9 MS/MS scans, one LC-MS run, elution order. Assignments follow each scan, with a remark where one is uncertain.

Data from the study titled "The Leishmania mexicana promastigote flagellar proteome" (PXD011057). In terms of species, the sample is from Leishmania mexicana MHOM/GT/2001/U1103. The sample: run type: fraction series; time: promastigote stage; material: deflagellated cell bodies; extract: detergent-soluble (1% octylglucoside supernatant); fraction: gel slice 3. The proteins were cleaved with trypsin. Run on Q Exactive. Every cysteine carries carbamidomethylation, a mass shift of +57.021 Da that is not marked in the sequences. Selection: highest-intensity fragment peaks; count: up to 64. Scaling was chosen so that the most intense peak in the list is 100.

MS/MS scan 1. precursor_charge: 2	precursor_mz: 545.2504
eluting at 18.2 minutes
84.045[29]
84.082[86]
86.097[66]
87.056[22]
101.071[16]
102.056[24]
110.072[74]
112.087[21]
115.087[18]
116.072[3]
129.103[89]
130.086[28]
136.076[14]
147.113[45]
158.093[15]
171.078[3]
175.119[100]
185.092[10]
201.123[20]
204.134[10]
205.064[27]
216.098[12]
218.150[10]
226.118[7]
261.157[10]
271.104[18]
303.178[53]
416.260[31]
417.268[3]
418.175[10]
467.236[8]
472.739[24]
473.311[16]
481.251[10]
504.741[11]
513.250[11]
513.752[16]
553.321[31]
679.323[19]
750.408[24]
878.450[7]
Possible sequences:
1. M(ox)GANM(ox)HLGAR	0.75
2. something unlisted	0.25
Observed mass: 1088.486 Da
Ion assignments:
m/z 175.119: y1
m/z 110.072: H immonium
m/z 86.097: L/I immonium
m/z 303.178: y3
m/z 553.321: y5
m/z 416.260: y4
m/z 205.064: b2
m/z 87.056: N immonium
m/z 112.087: R-NH3 immonium
m/z 158.093: y1-NH3
m/z 513.250: prec-CH4SO^2+

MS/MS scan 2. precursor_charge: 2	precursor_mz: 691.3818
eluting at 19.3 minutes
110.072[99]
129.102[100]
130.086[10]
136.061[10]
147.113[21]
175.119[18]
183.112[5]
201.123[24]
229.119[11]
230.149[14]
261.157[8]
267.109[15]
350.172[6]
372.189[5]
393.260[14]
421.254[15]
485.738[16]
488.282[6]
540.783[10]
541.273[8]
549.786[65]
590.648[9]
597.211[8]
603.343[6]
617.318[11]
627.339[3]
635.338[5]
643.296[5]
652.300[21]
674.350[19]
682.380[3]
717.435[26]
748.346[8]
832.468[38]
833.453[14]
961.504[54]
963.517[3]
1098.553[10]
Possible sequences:
1. LGIHEDTANRKK	0.90
Modified residues: none; Elemental formula: C58H100N20O19; Explained intensity: 68%; Cleavages seen: 5 of 11; Observed mass: 1380.749 Da
Ion assignments:
m/z 129.102: y1-H2O
m/z 110.072: H immonium
m/z 549.786: y9^2+
m/z 961.504: y8
m/z 832.468: y7
m/z 717.435: y6
m/z 147.113: y1
m/z 267.109: internal HE
m/z 421.254: b4
m/z 393.260: a4
m/z 130.086: y1-NH3
m/z 1098.553: y9
m/z 540.783: y9-H2O^2+
m/z 541.273: y9-NH3^2+
m/z 682.380: prec-H2O^2+

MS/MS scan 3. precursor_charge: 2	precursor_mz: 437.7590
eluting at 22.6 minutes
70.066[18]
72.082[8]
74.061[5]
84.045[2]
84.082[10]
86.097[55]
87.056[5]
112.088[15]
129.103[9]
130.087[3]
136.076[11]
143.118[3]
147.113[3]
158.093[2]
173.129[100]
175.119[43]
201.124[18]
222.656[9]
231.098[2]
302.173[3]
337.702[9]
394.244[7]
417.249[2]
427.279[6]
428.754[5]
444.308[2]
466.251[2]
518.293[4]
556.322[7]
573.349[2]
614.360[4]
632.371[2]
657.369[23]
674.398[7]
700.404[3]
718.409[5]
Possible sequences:
1. SLTELRR	0.85
2. something unlisted	0.15
Modified residues: none; Elemental formula: C36H67N13O12; Explained intensity: 76%; Cleavages seen: 5 of 6; Observed mass: 873.503 Da
Ion assignments:
m/z 173.129: a2
m/z 86.097: L/I immonium
m/z 175.119: y1
m/z 657.369: y5-NH3
m/z 201.124: b2
m/z 112.088: R-NH3 immonium
m/z 337.702: y5^2+
m/z 394.244: y6^2+
m/z 674.398: y5
m/z 556.322: y4-NH3
m/z 427.279: y3-NH3
m/z 74.061: T immonium
m/z 428.754: prec-H2O^2+
m/z 700.404: b6
m/z 302.173: b3
m/z 158.093: y1-NH3
m/z 84.045: E-H2O immonium
m/z 231.098: internal TE
m/z 444.308: y3
m/z 573.349: y4

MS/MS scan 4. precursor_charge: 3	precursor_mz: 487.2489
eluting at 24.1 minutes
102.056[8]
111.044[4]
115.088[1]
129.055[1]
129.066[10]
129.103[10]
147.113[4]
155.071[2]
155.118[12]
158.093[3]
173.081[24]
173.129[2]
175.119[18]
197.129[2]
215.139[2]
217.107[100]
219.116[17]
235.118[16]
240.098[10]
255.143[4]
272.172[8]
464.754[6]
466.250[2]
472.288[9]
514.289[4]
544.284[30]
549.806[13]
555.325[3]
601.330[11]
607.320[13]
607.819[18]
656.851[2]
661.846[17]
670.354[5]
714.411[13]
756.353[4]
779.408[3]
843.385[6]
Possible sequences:
1. M(ox)VDAVIRDPSQGR	0.99
Modified residues: oxidation on M1; Elemental formula: C59H102N20O21S; Explained intensity: 30%; Cleavages seen: 7 of 12; Observed mass: 1458.725 Da
Ion assignments:
m/z 544.284: y5
m/z 175.119: y1
m/z 607.819: y11^2+ iso1
m/z 219.116: a2
m/z 607.320: y11^2+
m/z 549.806: y10^2+
m/z 464.754: y8^2+
m/z 514.289: y9^2+
m/z 158.093: y1-NH3
m/z 656.851: y12^2+

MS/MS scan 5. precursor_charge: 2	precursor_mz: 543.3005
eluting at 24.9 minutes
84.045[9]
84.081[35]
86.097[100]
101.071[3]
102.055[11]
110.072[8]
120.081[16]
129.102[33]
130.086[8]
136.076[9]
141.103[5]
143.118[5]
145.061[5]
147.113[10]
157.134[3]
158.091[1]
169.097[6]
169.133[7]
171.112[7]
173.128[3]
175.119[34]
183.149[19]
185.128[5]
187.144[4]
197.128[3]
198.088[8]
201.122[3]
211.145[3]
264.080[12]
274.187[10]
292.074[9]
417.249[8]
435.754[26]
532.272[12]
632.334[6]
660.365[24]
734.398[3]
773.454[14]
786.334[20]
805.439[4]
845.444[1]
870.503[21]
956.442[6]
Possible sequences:
1. GSAPLKDLER	0.99
Modified residues: none; Elemental formula: C46H80N14O16; Explained intensity: 63%; Cleavages seen: 7 of 9; Observed mass: 1084.586 Da
Ion assignments:
m/z 86.097: L/I immonium
m/z 84.081: K-NH3 immonium
m/z 175.119: y1
m/z 435.754: y7^2+
m/z 660.365: y5
m/z 870.503: y7
m/z 183.149: internal PL-CO
m/z 773.454: y6
m/z 532.272: y4
m/z 102.055: E immonium
m/z 84.045: E-H2O immonium
m/z 198.088: b3-H2O
m/z 417.249: y3
m/z 169.097: internal AP
m/z 141.103: internal AP-CO
m/z 145.061: b2
m/z 211.145: internal PL
m/z 158.091: y1-NH3

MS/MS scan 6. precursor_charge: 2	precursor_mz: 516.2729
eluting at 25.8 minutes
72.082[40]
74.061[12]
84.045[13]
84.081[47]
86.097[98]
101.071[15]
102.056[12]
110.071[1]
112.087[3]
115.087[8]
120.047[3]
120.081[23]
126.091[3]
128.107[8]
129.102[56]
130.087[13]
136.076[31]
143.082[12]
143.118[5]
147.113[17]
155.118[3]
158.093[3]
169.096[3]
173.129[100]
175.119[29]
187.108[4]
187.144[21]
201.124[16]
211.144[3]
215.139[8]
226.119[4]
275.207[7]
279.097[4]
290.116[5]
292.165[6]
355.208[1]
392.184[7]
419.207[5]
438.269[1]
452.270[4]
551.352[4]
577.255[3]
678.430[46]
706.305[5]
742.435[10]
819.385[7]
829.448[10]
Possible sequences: unassigned
Observed mass: 1030.531 Da

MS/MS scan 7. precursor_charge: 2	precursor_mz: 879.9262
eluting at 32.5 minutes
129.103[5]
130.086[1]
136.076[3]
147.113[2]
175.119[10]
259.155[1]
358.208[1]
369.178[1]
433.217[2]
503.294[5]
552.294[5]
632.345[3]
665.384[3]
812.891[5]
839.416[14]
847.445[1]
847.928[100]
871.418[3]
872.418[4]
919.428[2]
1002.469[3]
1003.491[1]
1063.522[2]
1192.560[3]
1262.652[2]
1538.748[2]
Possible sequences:
1. RFEFLM(ox)ASEEQSIR	0.90
Modified residues: oxidation on M6; Elemental formula: C76H119N21O25S; Explained intensity: 71%; Cleavages seen: 4 of 13; Observed mass: 1757.838 Da
Ion assignments:
m/z 847.928: prec-CH4SO^2+
m/z 175.119: y1
m/z 503.294: y4
m/z 1192.560: b10-CH4SO
m/z 632.345: y5
m/z 871.418: prec-NH3^2+
m/z 433.217: b3
m/z 1538.748: y13-CH4SO
m/z 1063.522: b9-CH4SO
m/z 847.445: b7-CH4SO
m/z 358.208: y3-NH3

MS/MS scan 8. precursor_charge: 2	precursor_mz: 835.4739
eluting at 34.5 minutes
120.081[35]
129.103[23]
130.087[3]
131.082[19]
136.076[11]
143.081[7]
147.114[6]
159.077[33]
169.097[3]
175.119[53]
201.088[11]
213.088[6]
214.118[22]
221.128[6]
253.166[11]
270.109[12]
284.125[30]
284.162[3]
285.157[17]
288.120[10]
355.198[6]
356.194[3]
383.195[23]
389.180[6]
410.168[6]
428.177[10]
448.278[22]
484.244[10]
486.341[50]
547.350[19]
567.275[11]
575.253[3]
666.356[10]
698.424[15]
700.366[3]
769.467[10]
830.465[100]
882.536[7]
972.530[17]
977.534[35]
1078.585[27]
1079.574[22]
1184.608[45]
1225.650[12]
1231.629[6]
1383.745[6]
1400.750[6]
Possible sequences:
1. LREQNFLAPDVVLR	0.90
Modified residues: none; Elemental formula: C75H124N22O21; Explained intensity: 38%; Cleavages seen: 6 of 13; Observed mass: 1668.933 Da
Ion assignments:
m/z 175.119: y1
m/z 486.341: y4
m/z 1184.608: b10
m/z 120.081: F immonium
m/z 284.125: internal APD
m/z 383.195: internal APDV
m/z 972.530: b8
m/z 698.424: y6
m/z 253.166: b2-NH3
m/z 769.467: y7
m/z 882.536: y8
m/z 1383.745: y12-NH3
m/z 1400.750: y12

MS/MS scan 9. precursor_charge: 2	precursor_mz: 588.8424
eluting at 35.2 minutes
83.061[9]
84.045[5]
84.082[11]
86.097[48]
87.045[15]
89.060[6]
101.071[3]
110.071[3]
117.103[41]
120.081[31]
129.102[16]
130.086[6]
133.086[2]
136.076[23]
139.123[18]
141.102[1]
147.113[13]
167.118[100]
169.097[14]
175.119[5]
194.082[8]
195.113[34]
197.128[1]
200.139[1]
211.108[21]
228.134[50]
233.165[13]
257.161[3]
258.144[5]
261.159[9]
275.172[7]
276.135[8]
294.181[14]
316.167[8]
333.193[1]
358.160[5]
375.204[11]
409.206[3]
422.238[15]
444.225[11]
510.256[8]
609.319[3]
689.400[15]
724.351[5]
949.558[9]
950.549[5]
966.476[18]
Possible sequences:
1. VQFIVPAFQK	0.95
Modified residues: none; Elemental formula: C58H89N13O13; Explained intensity: 44%; Cleavages seen: 6 of 9; Observed mass: 1175.670 Da
Ion assignments:
m/z 228.134: b2
m/z 86.097: L/I immonium
m/z 120.081: F immonium
m/z 211.108: b2-NH3
m/z 129.102: y1-H2O
m/z 689.400: y6
m/z 422.238: y3
m/z 147.113: y1
m/z 375.204: b3
m/z 444.225: internal PAFQ
m/z 84.082: K-NH3 immonium
m/z 949.558: y8
m/z 316.167: internal PAF
m/z 275.172: y2
m/z 130.086: y1-NH3
m/z 258.144: y2-NH3
m/z 84.045: Q-NH3 immonium
m/z 101.071: Q immonium
m/z 257.161: y2-H2O
m/z 200.139: a2